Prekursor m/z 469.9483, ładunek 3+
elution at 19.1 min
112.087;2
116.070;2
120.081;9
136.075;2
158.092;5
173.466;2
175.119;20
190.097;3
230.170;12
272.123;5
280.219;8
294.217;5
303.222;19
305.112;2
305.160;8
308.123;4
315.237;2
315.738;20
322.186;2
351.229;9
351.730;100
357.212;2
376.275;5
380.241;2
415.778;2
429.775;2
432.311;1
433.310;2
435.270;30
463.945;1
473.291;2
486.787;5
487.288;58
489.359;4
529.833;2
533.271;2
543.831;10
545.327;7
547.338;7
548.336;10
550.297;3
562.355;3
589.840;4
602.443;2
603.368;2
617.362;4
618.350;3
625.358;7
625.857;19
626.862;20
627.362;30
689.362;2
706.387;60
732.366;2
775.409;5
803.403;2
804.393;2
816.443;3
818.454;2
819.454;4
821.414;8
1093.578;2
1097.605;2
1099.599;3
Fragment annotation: 175.12 is y1 +R | 322.19 is y2 +F | 435.27 is y3 +I | 550.30 is y4 +D | 706.39 is y6 +GV | 821.41 is y7 +N[Deamidated] | 294.22 is b1^2 +[TMT6plex]-K[TMT6plex] | 351.73 is b2^2 +N[Deamidated] | 380.24 is b3^2 +G | 429.78 is b4^2 +V | 487.29 is b5^2 +D | 543.83 is b6^2 +I | 617.36 is b7^2 +F | 158.09 is y1-NH3 | 305.16 is y2-NH3 | 533.27 is y4-NH3 | 689.36 is y6-NH3 | 803.40 is y7-H2O | 804.39 is y7-NH3 | 463.95 is precursor-H2O^3 | 272.12 is N[Deamidated]GV internal | 112.09 is imm(R-NH3) | 120.08 is imm(F) | 230.17 is intact tag
Peptide call: [TMT6plex]-K[TMT6plex]N[Deamidated]GVDIFR
Match confidence: 0.99
Precursor error: -4.0 ppm; Intensity explained: 60%; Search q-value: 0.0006; Protein match: Pyruvate carboxylase (CTHT_0073000, G0SHQ5)

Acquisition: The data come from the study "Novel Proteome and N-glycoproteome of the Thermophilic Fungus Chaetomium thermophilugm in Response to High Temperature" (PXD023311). Biological source: Thermochaetoides thermophila. Experimental condition: strain: CGMCC 3.17990; material: mycelium; medium: CCM medium; time: 3 days growth; temperature: 30, 50 and 55 °C mixed in one TMT set; fraction: 9. Proteolysis: trypsin. Fragmentation: HCD; instrument: Q Exactive Plus.